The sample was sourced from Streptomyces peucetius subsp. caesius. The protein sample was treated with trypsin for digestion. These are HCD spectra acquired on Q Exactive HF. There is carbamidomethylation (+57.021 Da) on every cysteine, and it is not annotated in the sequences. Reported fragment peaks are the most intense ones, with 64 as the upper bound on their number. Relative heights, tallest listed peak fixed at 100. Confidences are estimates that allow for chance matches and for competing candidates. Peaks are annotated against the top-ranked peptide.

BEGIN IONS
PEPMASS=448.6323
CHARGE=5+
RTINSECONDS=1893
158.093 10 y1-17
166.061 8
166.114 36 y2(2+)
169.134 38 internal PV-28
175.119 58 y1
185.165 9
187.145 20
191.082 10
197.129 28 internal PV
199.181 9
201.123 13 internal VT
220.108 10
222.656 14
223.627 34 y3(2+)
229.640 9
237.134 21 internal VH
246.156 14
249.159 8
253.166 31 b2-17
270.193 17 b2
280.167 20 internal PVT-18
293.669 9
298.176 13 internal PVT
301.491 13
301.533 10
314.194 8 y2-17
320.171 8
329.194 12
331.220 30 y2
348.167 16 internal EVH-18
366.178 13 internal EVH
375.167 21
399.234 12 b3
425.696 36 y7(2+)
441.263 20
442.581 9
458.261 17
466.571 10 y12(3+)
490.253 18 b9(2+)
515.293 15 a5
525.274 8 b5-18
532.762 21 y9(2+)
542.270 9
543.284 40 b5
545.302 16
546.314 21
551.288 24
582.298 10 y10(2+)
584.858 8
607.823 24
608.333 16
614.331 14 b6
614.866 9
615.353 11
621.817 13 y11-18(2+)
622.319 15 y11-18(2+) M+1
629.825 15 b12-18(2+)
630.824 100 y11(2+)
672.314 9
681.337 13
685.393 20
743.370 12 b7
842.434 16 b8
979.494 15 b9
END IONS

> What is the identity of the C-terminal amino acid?
The residue is arginine (R).

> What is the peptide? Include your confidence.
LRESGAEVHPVTLTGMDDRR
Probability correct: 99%
Not ruled out: none in contention

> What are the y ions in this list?
y1, y2, y3, y7, y9, y10, y11 and y12.

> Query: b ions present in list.
b2, b3, b5, b6, b7, b8 and b9.

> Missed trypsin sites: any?
2, on the C-terminal side of R2 and R19.

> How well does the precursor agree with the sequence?
The calculated value is m/z 448.6308, and the resulting error is +3.4 ppm.